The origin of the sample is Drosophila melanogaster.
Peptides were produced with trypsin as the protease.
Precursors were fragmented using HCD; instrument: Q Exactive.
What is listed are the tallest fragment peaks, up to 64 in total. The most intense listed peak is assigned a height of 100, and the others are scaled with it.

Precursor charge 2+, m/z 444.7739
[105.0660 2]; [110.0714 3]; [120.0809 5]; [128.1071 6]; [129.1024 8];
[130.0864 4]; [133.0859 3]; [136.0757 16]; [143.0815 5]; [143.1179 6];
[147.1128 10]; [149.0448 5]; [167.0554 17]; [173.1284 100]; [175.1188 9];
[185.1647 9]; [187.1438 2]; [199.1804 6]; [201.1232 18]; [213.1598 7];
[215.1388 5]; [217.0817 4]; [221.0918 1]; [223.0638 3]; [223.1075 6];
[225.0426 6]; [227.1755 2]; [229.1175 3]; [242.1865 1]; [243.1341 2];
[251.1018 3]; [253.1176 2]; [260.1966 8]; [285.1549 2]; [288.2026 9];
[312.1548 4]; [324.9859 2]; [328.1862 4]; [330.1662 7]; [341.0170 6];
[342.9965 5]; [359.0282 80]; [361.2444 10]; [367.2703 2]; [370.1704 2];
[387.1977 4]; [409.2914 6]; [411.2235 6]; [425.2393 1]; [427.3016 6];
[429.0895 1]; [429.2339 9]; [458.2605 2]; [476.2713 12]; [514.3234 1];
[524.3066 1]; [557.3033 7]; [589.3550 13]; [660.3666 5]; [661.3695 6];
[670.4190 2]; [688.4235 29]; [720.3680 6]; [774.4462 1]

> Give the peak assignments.
y1 147.1128
y2 260.1966
y3 361.2444
y4 476.2713
y5 589.3550
y6 688.4235
b2 201.1232
y1-H2O 129.1024
y1-NH3 130.0864
y2-H2O 242.1865
y4-H2O 458.2605
y6-H2O 670.4190
a2 173.1284
IDT-H2O internal 312.1548
VID internal 328.1862
IDT internal 330.1662
VIDT internal 429.2339

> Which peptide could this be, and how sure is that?
SIVIDTLK
How sure: 99%
Alternatives: n/a

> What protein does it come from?
26S proteasome non-ATPase regulatory subunit 2 (Rpn1, Q9VW54), residues 491 to 498.

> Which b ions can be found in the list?
b2.